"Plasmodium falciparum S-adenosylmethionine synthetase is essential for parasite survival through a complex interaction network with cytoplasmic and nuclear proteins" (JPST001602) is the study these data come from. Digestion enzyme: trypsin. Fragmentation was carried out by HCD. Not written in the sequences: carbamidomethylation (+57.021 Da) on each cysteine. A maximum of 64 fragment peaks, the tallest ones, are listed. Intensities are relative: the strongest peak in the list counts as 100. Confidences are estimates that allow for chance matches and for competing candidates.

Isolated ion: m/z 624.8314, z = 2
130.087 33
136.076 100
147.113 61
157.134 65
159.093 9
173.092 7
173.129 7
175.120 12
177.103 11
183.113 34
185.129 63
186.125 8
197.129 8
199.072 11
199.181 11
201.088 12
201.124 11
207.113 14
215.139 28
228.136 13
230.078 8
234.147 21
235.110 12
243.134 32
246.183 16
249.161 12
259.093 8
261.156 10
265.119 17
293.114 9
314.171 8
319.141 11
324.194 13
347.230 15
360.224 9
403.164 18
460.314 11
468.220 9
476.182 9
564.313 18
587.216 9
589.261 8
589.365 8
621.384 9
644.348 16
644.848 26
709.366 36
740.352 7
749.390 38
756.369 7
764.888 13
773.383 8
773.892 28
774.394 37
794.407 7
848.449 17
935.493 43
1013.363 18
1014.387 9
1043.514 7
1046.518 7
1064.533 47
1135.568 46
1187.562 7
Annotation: 147.113 [y(1) +K], 234.147 [y(2) +S], 347.230 [y(3) +I], 460.314 [y(4) +I], 589.365 [y(5) +E], 749.390 [y(6) +C], 848.449 [y(7) +V], 935.493 [y(8) +S], 1064.533 [y(9) +E], 1135.568 [y(10) +A], 185.129 [b(2) +IA], 314.171 [b(3) +E], 130.087 [y(1)-17], 1046.518 [y(9)-18], 157.134 [a(2)], 403.164 [internal CEI], 476.182 [internal ESVC]
Best hit: IAESVCEIISK - 0.99
PTMs: only the fixed ones; Elemental formula: C53H93N13O19S; Monoisotopic mass: 1247.6431 Da; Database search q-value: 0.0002; Measured neutral mass: 1247.648 Da; Specificity: one end was not made by the enzyme